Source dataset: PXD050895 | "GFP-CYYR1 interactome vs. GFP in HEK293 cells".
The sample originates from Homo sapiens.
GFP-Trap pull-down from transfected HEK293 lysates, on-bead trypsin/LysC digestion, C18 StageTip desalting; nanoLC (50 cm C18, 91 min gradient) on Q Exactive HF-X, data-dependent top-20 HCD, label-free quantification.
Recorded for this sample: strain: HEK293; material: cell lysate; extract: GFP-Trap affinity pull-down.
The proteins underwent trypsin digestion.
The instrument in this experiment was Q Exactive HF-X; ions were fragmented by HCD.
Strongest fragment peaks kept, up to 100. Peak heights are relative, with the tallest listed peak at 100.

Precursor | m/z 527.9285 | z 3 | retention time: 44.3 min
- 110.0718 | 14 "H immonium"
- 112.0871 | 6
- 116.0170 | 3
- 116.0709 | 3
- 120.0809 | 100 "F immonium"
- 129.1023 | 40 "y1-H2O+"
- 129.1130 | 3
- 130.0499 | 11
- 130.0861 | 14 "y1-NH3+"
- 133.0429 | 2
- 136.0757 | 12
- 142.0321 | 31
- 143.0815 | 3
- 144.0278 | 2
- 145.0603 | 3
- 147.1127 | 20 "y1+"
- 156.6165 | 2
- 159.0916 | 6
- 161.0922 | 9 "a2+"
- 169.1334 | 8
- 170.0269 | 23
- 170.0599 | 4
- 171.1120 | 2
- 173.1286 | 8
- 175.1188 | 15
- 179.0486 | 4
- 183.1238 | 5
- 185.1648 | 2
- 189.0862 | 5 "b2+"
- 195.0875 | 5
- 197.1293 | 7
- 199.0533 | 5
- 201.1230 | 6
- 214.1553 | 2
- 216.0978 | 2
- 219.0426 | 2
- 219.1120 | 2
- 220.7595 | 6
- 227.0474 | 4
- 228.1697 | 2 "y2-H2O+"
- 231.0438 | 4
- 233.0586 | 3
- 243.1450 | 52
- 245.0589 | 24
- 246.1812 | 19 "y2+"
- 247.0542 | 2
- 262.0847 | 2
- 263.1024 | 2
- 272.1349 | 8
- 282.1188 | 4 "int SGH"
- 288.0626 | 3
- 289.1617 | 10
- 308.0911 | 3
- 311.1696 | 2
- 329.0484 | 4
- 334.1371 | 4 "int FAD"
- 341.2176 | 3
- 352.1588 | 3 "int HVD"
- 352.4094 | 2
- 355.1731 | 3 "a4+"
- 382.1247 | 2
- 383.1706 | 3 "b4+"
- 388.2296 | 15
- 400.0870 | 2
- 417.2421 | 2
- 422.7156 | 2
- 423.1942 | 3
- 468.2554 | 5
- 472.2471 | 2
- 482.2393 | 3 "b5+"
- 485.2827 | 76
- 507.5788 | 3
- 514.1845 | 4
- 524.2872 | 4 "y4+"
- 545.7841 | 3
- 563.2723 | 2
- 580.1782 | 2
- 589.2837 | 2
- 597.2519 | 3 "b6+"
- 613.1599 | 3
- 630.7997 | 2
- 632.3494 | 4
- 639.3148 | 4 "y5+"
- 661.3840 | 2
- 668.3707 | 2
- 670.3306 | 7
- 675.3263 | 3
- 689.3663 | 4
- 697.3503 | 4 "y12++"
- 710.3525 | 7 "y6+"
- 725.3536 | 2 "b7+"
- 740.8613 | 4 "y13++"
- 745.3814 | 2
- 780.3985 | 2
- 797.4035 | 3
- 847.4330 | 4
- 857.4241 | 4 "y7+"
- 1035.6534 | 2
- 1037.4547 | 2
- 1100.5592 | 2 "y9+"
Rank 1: TSGHVDKFADFMVK, probability 99%
Modified residues: none; Theoretical neutral mass: 1580.7657 Da; Error: -1.3 ppm; Explained intensity: 36%; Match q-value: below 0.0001; Protein match: Glycine--tRNA ligase (GARS1, P41250); Position in protein: 191-204; Taxon: Homo sapiens